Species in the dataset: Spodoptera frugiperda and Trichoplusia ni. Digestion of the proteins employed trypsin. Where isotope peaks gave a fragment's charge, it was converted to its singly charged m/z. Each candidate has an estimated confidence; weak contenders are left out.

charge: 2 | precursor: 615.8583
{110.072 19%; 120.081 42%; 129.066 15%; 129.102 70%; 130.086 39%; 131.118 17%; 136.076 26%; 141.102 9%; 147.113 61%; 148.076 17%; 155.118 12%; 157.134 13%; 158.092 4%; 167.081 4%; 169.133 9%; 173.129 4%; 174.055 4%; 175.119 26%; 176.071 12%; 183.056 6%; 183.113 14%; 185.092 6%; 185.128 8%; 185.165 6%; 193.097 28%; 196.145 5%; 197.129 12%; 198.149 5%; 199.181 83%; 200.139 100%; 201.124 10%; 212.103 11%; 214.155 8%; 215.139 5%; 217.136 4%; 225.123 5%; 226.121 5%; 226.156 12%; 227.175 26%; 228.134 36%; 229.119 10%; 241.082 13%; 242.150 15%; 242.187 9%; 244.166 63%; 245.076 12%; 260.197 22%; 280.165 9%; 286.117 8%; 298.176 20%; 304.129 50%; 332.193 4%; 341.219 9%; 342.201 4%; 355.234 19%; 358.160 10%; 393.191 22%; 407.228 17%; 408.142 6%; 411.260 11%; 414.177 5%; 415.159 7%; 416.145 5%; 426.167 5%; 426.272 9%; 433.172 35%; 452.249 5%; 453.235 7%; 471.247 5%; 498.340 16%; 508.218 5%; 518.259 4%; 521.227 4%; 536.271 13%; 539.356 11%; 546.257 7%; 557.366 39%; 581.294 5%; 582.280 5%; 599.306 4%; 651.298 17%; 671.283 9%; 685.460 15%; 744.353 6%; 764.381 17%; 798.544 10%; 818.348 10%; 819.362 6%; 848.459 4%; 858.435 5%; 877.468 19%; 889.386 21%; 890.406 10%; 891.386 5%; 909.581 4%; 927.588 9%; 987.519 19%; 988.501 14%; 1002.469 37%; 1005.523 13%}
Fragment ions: y1 +K (147.11); y2 +L (260.20); y5 +PSI (557.37); y6 +K (685.46); y7 +L (798.54); y8 +E (927.59); b1 +(fo)-F (176.07); b2 +Q (304.13); b3 +E (433.17); b4 +L (546.26); b7 +KPS (858.44); y1-H2O (129.10); y1-NH3 (130.09); y2-H2O (242.19); y5-H2O (539.36); y8-H2O (909.58); b2-H2O (286.12); b3-H2O (415.16); b3-NH3 (416.15); a1 (148.08); a4 (518.26); internal PSI-H2O (280.17); internal PSI (298.18); internal PSIL (411.26); internal LKPS (426.27); Imm-F (120.08)
Potential peptides: {"(fo)-FQELKPSILK": "85%"}
Formula: C58H95N13O16 | Calculated monoisotopic mass: 1229.7020 Da | Bond coverage: 8 of 9 | Residues the ladder does not order: P6-S7